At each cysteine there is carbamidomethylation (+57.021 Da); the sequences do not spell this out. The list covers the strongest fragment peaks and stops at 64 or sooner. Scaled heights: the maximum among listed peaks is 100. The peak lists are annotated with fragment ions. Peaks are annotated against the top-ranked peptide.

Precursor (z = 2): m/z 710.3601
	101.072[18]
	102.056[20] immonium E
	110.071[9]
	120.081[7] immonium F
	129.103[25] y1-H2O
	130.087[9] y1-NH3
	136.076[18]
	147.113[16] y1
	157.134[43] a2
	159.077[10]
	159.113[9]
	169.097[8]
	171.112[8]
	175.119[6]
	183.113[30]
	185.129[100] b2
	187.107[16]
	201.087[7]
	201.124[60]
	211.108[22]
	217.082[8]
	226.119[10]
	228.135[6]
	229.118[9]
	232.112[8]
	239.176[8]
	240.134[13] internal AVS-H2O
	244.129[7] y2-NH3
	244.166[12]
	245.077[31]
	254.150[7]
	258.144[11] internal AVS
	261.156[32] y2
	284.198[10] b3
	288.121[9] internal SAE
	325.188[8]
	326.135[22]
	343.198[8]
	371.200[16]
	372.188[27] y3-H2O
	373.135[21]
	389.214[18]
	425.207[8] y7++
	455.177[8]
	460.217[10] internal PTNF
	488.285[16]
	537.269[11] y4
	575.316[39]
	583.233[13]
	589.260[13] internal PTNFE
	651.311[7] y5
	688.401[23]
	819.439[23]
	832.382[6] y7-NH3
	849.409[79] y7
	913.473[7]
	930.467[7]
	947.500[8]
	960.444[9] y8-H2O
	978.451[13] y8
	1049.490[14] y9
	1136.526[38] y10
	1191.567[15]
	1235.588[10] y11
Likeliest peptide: IAVSAEPTNFENK (99%)
Modified residues: none
Precursor mass error: +1.0 ppm
Measured neutral mass: 1418.706 Da
Order not shown by the fragments: I1-A2, P7-T8, F10-E11

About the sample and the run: The digesting enzyme was trypsin. Fragmentation technique: HCD.